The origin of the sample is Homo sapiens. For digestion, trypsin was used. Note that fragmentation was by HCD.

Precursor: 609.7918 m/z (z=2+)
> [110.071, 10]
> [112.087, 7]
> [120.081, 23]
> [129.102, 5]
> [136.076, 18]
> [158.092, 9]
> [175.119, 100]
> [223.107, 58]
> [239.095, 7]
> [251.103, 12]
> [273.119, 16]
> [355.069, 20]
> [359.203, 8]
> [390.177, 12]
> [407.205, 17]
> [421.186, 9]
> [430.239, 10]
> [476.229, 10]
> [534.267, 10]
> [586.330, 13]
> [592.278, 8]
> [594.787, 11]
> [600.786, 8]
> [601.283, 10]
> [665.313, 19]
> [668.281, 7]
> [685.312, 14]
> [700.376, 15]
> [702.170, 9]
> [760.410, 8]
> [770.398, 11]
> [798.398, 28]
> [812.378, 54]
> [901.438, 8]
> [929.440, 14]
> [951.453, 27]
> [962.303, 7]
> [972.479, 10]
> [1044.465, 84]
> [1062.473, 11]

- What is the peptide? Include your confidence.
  {"SYRFMIMDR": "99%"}

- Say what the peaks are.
  y1 175.119; y3 421.186; y4 534.267; y5 665.313; y6 812.378; b2 251.103; b3 407.205; b5 685.312; b6 798.398; b7 929.440; b8 1044.465; y1-NH3 158.092; y2-NH3 273.119; y7-NH3 951.453; y7-NH3++ 476.229; b3-NH3 390.177; b5-NH3 668.281; a2 223.107; a6 770.398; a7 901.438; precursor-H2O++ 600.786; precursor-NH3++ 601.283; R-NH3 immonium 112.087; F immonium 120.081; Y immonium 136.076

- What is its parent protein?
  Serine/threonine-protein kinase VRK1 (VRK1, Q99986), residues 125 to 133.

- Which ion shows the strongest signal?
  What appears at m/z 175.119 is y1, namely the last residue (R), charge 1+.